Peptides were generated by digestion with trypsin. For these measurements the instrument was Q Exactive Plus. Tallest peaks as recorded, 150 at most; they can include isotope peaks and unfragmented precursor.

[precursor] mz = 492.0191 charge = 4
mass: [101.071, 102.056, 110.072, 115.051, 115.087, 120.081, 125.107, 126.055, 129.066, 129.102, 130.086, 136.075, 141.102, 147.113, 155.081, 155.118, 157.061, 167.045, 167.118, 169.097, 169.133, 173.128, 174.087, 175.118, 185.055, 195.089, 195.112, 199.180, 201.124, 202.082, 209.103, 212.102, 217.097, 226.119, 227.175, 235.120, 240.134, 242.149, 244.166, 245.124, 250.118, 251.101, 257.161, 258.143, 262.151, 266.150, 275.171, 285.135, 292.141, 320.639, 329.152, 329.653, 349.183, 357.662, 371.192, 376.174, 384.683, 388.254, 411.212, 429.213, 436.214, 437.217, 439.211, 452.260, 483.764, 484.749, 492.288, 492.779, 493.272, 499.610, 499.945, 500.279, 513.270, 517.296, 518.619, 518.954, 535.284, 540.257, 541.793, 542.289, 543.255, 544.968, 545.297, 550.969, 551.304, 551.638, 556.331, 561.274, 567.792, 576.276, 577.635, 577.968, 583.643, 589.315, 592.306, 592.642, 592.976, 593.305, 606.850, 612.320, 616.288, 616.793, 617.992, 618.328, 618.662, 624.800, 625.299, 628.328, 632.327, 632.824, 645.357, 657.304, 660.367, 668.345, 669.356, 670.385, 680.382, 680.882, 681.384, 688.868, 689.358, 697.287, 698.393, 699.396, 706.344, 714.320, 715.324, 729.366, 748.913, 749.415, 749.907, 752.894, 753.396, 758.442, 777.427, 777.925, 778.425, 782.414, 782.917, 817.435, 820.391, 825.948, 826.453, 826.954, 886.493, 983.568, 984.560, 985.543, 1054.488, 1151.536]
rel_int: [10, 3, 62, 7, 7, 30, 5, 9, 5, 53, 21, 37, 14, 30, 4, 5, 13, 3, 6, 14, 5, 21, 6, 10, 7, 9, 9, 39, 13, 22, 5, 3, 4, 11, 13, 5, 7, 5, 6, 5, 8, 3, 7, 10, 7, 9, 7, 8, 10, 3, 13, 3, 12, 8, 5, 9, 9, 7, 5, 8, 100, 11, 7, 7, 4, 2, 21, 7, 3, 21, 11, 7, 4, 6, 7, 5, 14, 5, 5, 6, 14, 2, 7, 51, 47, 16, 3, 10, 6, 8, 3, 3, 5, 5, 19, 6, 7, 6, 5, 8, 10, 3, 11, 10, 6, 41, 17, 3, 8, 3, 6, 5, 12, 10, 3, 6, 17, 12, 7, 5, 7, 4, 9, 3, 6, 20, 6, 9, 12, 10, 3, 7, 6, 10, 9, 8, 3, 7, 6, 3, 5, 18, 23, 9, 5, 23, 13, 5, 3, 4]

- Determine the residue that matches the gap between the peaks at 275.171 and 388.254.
  The residue matching the gap of 113.083 is leucine or isoleucine (L/I), residue mass 113.084.

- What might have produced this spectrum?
  LSNPGHFTKPQLQELQK [very high, 99%]

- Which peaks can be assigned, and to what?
  101.071 [immonium Q] | 102.056 [immonium E] | 110.072 [immonium H] | 120.081 [immonium F] | 129.102 [y1-18] | 130.086 [y1-17] | 147.113 [y1] | 173.128 [a2] | 201.124 [b2] | 257.161 [y2-18] | 258.143 [y2-17] | 275.171 [y2] | 292.141 [internal-PGH] | 371.192 [internal-LQE] | 388.254 [y3] | 439.211 [internal-PGHF] | 483.764 [y8-17^2] | 499.610 [y12^3] | 499.945 [y12^3 isotope] | 500.279 [y12^3 2nd isotope] | 517.296 [y4] | 518.619 [y13^3] | 518.954 [y13^3 isotope] | 540.257 [internal-PGHFT] | 550.969 [y14^3] | 551.304 [y14^3 isotope] | 551.638 [y14^3 2nd isotope] | 556.331 [y9^2] | 606.850 [y10^2] | 617.992 [y16^3] | 618.328 [y16^3 isotope] | 618.662 [y16^3 2nd isotope] | 628.328 [y5-17] | 645.357 [y5] | 680.382 [y11^2] | 680.882 [y11^2 isotope] | 681.384 [y11^2 2nd isotope] | 748.913 [y12^2] | 749.415 [y12^2 isotope] | 758.442 [y6] | 777.427 [y13^2] | 777.925 [y13^2 isotope] | 778.425 [y13^2 2nd isotope] | 817.435 [y14-17^2] | 825.948 [y14^2] | 826.453 [y14^2 isotope] | 826.954 [y14^2 2nd isotope] | 886.493 [y7]

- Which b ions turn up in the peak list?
  b2.

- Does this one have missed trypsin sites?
  The peptide contains none.

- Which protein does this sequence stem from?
  Uncharacterized protein (5564694, A0A6I8U8Z2), residues 710 to 726 (shared; other genes: 1).